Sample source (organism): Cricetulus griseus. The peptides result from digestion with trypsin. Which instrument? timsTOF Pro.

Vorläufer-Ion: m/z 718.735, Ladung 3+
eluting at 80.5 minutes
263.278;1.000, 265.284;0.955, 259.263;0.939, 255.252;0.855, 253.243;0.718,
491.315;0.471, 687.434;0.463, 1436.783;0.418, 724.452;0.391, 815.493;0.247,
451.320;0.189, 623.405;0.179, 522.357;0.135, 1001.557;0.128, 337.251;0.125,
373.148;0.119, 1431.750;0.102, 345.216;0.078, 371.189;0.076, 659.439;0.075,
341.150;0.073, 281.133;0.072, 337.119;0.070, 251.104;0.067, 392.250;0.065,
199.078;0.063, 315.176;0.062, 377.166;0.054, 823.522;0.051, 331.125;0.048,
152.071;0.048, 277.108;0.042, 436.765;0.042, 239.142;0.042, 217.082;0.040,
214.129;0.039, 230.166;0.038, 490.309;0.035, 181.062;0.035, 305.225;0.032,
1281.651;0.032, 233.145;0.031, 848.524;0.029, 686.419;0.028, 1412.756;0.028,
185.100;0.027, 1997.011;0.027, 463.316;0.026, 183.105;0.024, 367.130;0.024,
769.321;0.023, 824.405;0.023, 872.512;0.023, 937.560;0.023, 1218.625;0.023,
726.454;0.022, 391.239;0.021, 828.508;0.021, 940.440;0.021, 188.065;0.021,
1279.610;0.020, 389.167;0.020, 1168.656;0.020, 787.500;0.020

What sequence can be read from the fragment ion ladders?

The precursor at m/z 718.735, charge 3+, has a neutral mass of 2153.183 Da.

The y series goes from the C-terminus, and its starting value is water plus a proton (19.018):
y1 451.320: +432.302 = K(+304.21)
y2 522.357: +71.037 = A
y3 623.405: +101.048 = T
y4 724.452: +101.047 = T
y5 823.522: +99.070 = V
y6 937.560: +114.038 = N
Remaining mass between the last y ion and MH+: 1216.63 = a gap of unknown composition

Series: b; read from: N-terminus; start: a proton (1.007):
b1 392.250: +391.243 = S with the terminal +304.21
b2 491.315: +99.065 = V
b4 687.434: +196.119 = possibly P + V
b5 815.493: +128.059 = Q
b6 872.512: +57.019 = G
b7 1001.557: +129.045 = E

From b 1001.557, y 937.560 and the neutral mass: 216.08 = possibly D + T, or E + S

What the steps support is (tmtpro)-SV[196.119 Da]QGE[216.08 Da]NVTTAK(tmtpro); they leave the rest open.

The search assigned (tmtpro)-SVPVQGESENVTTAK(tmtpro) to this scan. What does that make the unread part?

196.119 Da is PV, whose residues add up to 196.121.
216.08 Da is SE, whose residues add up to 216.075.
Total: 2153.183 Da calculated, 2153.183 Da from the precursor.

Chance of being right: 99%
Fragment assignments:
451.32 → y1
522.36 → y2
623.41 → y3
724.45 → y4
823.52 → y5
937.56 → y6
392.25 → b1
491.32 → b2
687.43 → b4
815.49 → b5
872.51 → b6
1001.56 → b7
463.32 → a2
659.44 → a4
787.50 → a5
331.13 → SEN internal